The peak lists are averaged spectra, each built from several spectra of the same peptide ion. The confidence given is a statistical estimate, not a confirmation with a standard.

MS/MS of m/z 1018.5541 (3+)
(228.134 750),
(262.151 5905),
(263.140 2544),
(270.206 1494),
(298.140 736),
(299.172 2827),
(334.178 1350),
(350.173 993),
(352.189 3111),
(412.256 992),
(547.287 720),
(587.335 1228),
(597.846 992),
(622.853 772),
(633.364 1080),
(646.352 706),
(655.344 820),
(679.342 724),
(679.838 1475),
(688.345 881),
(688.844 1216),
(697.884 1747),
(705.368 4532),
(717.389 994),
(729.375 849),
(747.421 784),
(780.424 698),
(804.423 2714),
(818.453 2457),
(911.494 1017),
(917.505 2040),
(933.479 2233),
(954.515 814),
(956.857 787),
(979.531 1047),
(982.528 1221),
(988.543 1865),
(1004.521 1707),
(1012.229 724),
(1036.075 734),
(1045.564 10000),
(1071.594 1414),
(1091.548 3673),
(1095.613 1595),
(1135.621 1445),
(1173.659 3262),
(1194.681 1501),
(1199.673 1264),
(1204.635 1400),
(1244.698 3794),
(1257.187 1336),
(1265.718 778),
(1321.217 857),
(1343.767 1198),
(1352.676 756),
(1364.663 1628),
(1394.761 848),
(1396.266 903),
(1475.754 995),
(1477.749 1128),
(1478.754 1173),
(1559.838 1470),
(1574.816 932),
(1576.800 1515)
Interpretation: ALN[+0.9840]LQDKQAIVAEVSEVAKGALSAVVADSR (confidence 85%); alternatively ALNLQ[+0.9840]DKQAIVAEVSEVAKGALSAVVADSR (confidence 10%)
The fragments leave the site open.
Modified residues: deamidation on N3
Formula: C131H225N37O46
Calculated monoisotopic mass: 3052.6404 Da
Bond coverage: 19 of 29
From protein: Large ribosomal subunit protein uL10 (rplJ, P0A7J3)
Position in protein: 2-31
Organism: Escherichia coli
Order not shown by the fragments: A1-L4, V11-V14, S15-E16, V26-D28, S29-R30
Assigned peaks, assuming the first: y2 = 262.151, y5 = 547.287, y6 = 646.352, y7 = 717.389, y8 = 804.423, y9 = 917.505, y10 = 988.543, y11 = 1045.564, y12 = 1173.659, y12^2+ = 587.335, y13 = 1244.698, y13^2+ = 622.853, y14 = 1343.767, y16 = 1559.838, y16^2+ = 780.424, y20^2+ = 979.531, y21^2+ = 1036.075, y22^2+ = 1071.594, y23^2+ = 1135.621, y24^2+ = 1199.673, y25^2+ = 1257.187, y26^2+ = 1321.217, int(QAIV) = 412.256

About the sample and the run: Sample source (organism): Escherichia coli. The data were collected using HCD fragmentation.